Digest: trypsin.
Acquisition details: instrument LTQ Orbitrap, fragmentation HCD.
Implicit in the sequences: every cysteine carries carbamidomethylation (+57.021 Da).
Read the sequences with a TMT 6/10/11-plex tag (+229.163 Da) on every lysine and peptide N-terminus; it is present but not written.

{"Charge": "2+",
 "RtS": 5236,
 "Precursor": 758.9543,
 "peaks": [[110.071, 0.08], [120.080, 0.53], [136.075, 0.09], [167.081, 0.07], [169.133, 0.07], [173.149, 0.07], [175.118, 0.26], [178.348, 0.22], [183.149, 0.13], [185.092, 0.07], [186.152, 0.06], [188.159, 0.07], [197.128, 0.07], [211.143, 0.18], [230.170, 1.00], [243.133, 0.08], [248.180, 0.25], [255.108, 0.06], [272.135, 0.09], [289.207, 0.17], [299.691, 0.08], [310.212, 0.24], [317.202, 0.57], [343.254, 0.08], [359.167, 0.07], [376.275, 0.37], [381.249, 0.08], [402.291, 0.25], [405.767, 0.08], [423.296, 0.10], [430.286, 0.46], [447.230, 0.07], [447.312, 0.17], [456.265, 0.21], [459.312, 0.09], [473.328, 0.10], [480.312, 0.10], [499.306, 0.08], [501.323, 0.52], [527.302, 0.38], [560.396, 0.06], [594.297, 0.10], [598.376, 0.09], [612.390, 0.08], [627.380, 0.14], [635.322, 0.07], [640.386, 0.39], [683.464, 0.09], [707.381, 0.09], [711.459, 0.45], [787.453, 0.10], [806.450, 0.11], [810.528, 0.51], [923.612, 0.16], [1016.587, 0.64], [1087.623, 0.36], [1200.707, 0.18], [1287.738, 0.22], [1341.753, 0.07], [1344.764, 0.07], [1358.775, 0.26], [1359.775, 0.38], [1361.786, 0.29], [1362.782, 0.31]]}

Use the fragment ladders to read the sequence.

A precursor at m/z 758.9543 with charge 2+ means a neutral mass of 1515.894 Da.

Start at 19.018 (water plus a proton) and follow the y series from the C-terminus:
y1 175.118: +156.100 = R
y 447.230: +272.112 = an open gap
y 594.297: +147.067 = F
y 707.381: +113.084 = L/I
y 806.450: +99.069 = V
y 1016.587: +210.137 = perhaps L/I + P (order unknown)
y 1087.623: +71.036 = A
y 1200.707: +113.084 = L/I
What is left from the last y ion to MH+: 316.19 = S with the terminal +229.16

b series, reading in from the N-terminus, initial value a proton (1.007):
b1 317.202: +316.195 = S with the terminal +229.16
b2 430.286: +113.084 = L/I
b3 501.323: +71.037 = A
b4 598.376: +97.053 = P
b5 711.459: +113.083 = L/I
b6 810.528: +99.069 = V
b7 923.612: +113.084 = L/I

Result: SLAPLVLF(272.112 Da)R, incomplete where a mass is shown. L = Leu or Ile.

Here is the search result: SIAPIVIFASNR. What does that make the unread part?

272.112 = ASN (calculated 272.112)
Its calculated mass is 1515.898 Da, and the precursor gives 1515.894.

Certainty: 99%
Peak annotations:
120.080 → immonium F
175.118 → y1
183.149 → int. PI-CO
211.143 → int. PI
230.170 → cleaved tag
272.135 → y2-NH3
289.207 → a1
310.212 → int. PIV
317.202 → b1
359.167 → y3-NH3
381.249 → int. APIV
402.291 → a2
423.296 → int. PIVI
430.286 → b2
447.230 → y4
473.328 → a3
501.323 → b3
594.297 → y5
598.376 → b4
683.464 → a5
707.381 → y6
711.459 → b5
806.450 → y7
810.528 → b6
923.612 → b7
1016.587 → y9
1087.623 → y10
1200.707 → y11